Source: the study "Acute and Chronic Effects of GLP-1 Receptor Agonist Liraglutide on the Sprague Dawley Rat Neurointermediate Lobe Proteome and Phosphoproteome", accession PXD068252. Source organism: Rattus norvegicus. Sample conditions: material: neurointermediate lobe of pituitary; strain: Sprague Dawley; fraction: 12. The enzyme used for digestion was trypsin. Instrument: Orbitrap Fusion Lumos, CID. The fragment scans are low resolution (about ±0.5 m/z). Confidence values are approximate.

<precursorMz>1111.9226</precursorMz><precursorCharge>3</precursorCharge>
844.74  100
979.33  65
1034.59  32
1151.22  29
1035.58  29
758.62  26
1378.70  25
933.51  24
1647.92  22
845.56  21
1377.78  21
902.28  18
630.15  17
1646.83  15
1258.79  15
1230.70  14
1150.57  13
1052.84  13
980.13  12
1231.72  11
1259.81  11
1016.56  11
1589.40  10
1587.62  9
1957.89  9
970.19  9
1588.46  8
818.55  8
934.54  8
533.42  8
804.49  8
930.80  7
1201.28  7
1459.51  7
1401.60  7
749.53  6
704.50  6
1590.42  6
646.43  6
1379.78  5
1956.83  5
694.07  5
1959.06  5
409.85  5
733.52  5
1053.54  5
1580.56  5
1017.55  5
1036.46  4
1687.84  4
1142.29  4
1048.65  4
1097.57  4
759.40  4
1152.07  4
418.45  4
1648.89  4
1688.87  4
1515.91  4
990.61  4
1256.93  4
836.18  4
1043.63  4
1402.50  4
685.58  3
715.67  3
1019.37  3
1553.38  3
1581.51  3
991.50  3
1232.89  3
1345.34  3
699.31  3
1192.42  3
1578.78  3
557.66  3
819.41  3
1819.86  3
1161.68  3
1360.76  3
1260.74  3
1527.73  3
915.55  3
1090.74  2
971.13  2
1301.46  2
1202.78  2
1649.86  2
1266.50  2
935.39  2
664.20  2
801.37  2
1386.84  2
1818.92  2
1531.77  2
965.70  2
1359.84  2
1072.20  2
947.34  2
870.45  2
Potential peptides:
#1 [TMTpro]-LDLSAETPVFPGN[Deamidated]GDEQPLTENPRK[TMTpro], 99%
Mods: a TMTpro tag on the N-terminus, deamidation on N13 and a TMTpro tag on K25 | Chemical formula: C134[13C]14H235N33[15N]4O49 | Calculated monoisotopic mass: 3332.7385 Da | Mass error: +2.2 ppm | Share of listed intensity explained: 59% | Cleavages seen: 18 of 24 | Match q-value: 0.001 | Protein's organism: Rattus norvegicus | Observed mass: 3332.746 Da
Matched peaks: y3 at 704.50, y4 at 818.55, y4^2 at 409.85, y6 at 1048.65, y7 at 1161.68, y8 at 1258.79, y8^2 at 630.15, y9 at 1386.84, y10 at 1515.91, y10^2 at 758.62, y12 at 1687.84, y12^2 at 844.74, y13^2 at 902.28, y15^2 at 979.33, y16^2 at 1052.84, y18^2 at 1150.57, y19^2 at 1201.28, b1 at 418.45, b2 at 533.42, b3 at 646.43, b4 at 733.52, b5 at 804.49, b6 at 933.51, b7 at 1034.59, b9 at 1230.70, b10 at 1377.78, b12 at 1531.77, b13 at 1646.83, b15 at 1818.92, y15-18^2 at 970.19, b6-18 at 915.55, b7-18 at 1016.56, b10-18 at 1359.84, y4 isotope at 819.41, b6 isotope at 934.54, b7-18 isotope at 1017.55, b9 isotope at 1231.72, y8 isotope at 1259.81, y12 isotope at 1688.87, b15 isotope at 1819.86